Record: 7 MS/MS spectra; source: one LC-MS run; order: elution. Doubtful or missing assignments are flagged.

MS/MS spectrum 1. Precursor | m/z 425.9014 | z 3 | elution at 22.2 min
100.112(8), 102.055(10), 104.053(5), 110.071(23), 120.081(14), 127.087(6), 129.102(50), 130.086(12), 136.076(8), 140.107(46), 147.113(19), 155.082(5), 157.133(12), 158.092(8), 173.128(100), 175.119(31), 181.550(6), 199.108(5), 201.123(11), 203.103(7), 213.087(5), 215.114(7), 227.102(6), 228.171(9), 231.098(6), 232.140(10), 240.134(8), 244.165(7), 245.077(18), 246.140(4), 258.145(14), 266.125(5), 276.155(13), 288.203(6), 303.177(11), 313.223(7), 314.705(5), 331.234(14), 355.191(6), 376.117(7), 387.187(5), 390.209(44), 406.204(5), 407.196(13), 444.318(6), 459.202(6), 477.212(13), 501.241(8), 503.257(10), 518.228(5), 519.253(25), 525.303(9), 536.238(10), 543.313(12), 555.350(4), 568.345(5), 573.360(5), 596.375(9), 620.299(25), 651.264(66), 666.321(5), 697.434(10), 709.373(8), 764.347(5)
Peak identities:
  175.119 y1
  232.140 y2
  303.177 y3
  390.209 y4
  519.253 y5
  620.299 y6
  313.223 b2
  543.313 b4
  158.092 y1-NH3
  215.114 y2-NH3
  501.241 y5-H2O
  525.303 b4-H2O
  102.055 imm. E
ID: KK[+56.0262]ETITESAGR (85%); alternatively another sequence or form (15%)
PTMs: propionylation on K2
Organism: Homo sapiens
Residues whose order the peaks leave open: K1-K2, E3-T4

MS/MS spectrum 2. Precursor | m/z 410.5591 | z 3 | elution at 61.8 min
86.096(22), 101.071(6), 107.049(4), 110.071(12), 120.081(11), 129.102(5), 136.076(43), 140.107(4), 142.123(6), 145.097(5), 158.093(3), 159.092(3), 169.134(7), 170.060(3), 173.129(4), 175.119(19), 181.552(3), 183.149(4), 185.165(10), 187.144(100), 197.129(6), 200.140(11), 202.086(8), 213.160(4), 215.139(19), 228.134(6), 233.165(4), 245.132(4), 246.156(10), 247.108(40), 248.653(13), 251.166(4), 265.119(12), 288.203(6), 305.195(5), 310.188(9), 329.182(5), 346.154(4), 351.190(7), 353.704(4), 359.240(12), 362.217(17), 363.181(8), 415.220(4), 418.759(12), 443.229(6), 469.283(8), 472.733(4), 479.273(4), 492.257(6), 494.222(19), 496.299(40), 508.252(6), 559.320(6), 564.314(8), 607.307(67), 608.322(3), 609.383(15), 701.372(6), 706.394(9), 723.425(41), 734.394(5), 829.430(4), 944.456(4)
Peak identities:
  175.119 y1
  359.240 y2
  496.299 y3
  248.653 y3²⁺
  609.383 y4
  305.195 y4²⁺
  723.425 y5
  362.217 y5²⁺
  418.759 y6²⁺
  469.283 y7²⁺
  158.093 y1-NH3
  479.273 y3-NH3
  706.394 y5-NH3
  353.704 y5-NH3²⁺
  265.119 a2
  329.182 int TIN
  86.096 imm. L/I
  110.071 imm. H
  136.076 imm. Y
ID: EYTINIHK[+56.0262]R (90%)
PTMs: propionylation on K8
Organism: Homo sapiens
Residues whose order the peaks leave open: E1-Y2

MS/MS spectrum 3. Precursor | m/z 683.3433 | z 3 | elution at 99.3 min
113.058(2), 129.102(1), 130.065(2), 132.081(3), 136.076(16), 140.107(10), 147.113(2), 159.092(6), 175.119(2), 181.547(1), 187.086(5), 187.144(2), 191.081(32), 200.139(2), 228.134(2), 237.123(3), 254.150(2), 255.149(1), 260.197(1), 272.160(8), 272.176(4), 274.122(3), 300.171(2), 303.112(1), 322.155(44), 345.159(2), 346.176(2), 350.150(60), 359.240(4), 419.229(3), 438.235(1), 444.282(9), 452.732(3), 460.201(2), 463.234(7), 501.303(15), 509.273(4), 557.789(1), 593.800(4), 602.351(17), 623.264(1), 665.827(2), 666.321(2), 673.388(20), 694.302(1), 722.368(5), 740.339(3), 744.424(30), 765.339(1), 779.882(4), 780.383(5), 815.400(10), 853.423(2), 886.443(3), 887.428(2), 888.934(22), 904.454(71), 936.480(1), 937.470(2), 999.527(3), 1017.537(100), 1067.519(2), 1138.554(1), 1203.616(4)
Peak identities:
  175.119 y1
  359.240 y3
  557.789 y10²⁺
  665.827 y12²⁺
  722.368 y13²⁺
  779.882 y14²⁺
  815.400 y15²⁺
  888.934 y16²⁺
  272.160 b2
  419.229 b3
  254.150 b2-H2O
  237.123 b4-NH3²⁺
  780.383 y14²⁺ isotope
ID: SK[+56.0262]FADLSEAANRNNDALR (40%); alternatively another sequence or form (60%)

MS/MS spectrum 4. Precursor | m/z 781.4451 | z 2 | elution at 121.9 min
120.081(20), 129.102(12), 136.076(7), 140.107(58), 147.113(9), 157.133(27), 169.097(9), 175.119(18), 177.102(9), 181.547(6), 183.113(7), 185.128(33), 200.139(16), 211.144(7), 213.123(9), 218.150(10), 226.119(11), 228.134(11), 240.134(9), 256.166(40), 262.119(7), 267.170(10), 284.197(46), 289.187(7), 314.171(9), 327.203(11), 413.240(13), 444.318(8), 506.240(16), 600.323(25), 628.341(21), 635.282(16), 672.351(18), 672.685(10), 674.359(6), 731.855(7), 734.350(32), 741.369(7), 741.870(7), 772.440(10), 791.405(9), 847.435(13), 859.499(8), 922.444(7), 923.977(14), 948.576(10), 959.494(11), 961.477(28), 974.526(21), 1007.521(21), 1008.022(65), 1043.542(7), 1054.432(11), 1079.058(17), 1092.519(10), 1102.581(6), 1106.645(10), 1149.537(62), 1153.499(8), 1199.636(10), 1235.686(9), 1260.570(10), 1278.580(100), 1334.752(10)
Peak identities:
  147.113 y1
  444.318 y3
  948.576 y7
  1106.645 y9
  1235.686 y10
  1334.752 y11
  228.134 b2
  327.203 b3
  129.102 y1-H2O
  200.139 a2
  772.440 parent-H2O²⁺
  136.076 imm. Y
ID: QVVESAYEVIK[+56.0262]LK (40%); alternatively another sequence or form (60%)

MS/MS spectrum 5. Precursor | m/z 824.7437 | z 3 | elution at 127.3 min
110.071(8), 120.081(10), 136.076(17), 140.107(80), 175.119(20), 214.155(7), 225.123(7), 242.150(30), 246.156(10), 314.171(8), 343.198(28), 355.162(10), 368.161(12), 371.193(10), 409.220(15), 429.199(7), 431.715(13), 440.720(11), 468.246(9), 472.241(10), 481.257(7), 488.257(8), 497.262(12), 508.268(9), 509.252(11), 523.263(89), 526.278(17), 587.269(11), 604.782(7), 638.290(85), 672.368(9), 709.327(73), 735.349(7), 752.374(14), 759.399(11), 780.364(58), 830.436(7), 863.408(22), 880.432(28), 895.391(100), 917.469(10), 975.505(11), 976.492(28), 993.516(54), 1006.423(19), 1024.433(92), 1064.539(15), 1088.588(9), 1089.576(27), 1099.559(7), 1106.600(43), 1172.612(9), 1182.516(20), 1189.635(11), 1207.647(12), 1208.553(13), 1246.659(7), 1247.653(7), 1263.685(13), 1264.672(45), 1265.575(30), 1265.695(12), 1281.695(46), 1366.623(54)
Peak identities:
  175.119 y1
  246.156 y2
  409.220 y3
  523.263 y4
  604.782 y10²⁺
  1366.623 y12
  242.150 b2
  526.278 b4
  752.374 b6
  880.432 b7
  440.720 b7²⁺
  993.516 b8
  497.262 b8²⁺
  1106.600 b9
  1207.647 b10
  1264.672 b11
  1006.423 y9-NH3
  225.123 b2-NH3
  508.268 b4-H2O
  509.252 b4-NH3
  735.349 b6-NH3
  863.408 b7-NH3
  431.715 b7-H2O²⁺
  976.492 b8-NH3
  488.257 b8-H2O²⁺
  1088.588 b9-H2O
  1089.576 b9-NH3
  1189.635 b10-H2O
  1246.659 b11-H2O
  1247.653 b11-NH3
  214.155 a2
  355.162 int PEQ
  371.193 int EQL
  468.246 int PEQL
  110.071 imm. H
  120.081 imm. F
  136.076 imm. Y
ID: QLFHPEQLITGK[+57.0215]EDAANNYAR (65%); alternatively another sequence or form (35%)

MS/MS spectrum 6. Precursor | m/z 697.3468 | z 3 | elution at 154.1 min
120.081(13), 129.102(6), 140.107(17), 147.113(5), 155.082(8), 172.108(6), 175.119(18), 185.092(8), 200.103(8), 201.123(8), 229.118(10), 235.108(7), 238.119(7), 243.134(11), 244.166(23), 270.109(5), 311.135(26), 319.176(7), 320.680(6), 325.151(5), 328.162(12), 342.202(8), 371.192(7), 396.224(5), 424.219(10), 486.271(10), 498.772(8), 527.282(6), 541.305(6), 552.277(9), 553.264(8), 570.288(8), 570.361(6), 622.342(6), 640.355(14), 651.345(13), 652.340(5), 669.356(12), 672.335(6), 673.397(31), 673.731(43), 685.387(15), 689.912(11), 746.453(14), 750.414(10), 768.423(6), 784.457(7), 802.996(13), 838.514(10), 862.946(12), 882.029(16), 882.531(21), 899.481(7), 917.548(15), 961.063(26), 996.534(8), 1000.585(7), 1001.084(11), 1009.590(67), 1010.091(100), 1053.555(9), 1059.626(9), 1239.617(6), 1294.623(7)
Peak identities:
  147.113 y1
  244.166 y2
  570.361 y5
  685.387 y6
  784.457 y7
  899.481 y8
  996.534 y9
  498.772 y9²⁺
  1053.555 y10
  527.282 y10²⁺
  1239.617 y12
  862.946 y16²⁺
  235.108 b2
  129.102 y1-H2O
  120.081 imm. F
ID: FSMPGFK[+56.0262]GEGPDVDVNLPK (85%); alternatively another sequence or form (15%)
PTMs: propionylation on K7
Organism: Homo sapiens
Residues whose order the peaks leave open: F1-S2, P4-K7, G8-E9, V15-L17

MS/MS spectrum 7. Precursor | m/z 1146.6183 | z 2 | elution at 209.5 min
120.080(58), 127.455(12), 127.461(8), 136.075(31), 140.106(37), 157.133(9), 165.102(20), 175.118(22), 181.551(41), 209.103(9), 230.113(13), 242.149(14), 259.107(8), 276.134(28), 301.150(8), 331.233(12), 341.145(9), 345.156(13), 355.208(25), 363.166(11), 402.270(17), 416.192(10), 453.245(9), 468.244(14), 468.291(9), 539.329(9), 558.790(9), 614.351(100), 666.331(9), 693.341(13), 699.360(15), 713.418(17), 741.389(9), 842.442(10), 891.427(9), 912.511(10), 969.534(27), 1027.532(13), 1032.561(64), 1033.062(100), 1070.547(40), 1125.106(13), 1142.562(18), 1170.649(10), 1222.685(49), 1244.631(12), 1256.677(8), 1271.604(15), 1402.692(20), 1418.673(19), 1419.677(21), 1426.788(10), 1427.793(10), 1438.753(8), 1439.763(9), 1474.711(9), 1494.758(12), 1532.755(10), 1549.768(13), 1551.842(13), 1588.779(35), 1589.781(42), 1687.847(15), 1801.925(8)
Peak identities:
  175.118 y1
  1222.685 y9
  1438.753 y11
  1551.842 y12
  1032.561 y17²⁺
  741.389 b7
  1070.547 b10
  614.351 y5-NH3
  242.149 int LAG
  136.075 imm. Y
  1033.062 y17²⁺ isotope
  1439.763 y11 isotope
ID: LDLAGRDLTDYLMK[+56.0262]ILTER (40%); alternatively another sequence or form (60%)

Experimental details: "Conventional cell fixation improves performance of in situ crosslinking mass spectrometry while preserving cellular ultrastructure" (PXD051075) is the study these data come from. Organisms in this study: Escherichia coli and Homo sapiens. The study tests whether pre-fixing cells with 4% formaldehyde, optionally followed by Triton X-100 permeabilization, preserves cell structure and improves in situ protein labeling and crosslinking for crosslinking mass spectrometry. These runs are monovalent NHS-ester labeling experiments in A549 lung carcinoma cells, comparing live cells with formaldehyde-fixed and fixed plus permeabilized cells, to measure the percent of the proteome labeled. Recorded for this sample: strain: A549; material: cells; treatment: 4% formaldehyde fixation; dose: 1 mM labeling reagent; time: 30 min labeling; medium: Ham's F-12K with 10% FBS. Peptides were produced with trypsin as the protease. Setup: Orbitrap Eclipse, HCD.